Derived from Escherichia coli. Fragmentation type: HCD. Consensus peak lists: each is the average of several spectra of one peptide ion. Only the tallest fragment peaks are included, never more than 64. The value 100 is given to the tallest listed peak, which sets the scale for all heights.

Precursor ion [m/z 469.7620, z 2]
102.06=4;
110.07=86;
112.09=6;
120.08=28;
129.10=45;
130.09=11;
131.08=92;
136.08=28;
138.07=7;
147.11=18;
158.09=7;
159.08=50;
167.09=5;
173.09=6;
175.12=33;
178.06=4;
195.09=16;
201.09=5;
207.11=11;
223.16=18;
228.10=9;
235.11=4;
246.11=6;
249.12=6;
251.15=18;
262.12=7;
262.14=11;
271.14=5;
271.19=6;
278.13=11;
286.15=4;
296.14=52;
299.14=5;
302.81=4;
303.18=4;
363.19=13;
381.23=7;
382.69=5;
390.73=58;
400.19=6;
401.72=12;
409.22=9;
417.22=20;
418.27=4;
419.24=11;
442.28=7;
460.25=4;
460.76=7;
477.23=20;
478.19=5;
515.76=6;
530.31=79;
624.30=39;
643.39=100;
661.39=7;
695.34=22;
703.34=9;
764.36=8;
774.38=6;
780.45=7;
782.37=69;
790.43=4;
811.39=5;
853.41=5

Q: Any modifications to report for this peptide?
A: No, nothing to report.

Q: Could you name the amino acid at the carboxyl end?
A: Arginine [R].

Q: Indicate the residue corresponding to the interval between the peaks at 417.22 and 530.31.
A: The gap equals 113.09 and corresponds to leucine or isoleucine (L/I), which has a residue mass of 113.08.

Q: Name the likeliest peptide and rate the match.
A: TGHLLNQR
Conf.: confident, 99%

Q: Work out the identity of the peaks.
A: y1 175.12, y2 303.18, y3 417.22, y4 530.31, y5 643.39, y6 780.45, y6²⁺ 390.73, y7²⁺ 419.24, b2 159.08, b3 296.14, b4 409.22, y1-NH3 158.09, y2-NH3 286.15, y3-NH3 400.19, b3-H2O 278.13, a2 131.08, a4 381.23, precursor-H2O²⁺ 460.76, internal-GH-CO 167.09, internal-GH 195.09, internal-HL-CO 223.16, internal-HL 251.15, immonium H 110.07, immonium R-NH3 112.09

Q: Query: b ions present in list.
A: b2, b3 and b4.

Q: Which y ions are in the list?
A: y1, y2, y3, y4, y5, y6 and y7.

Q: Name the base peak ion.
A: m/z 643.39: y5, the last 5 residues (LLNQR), charge 1+.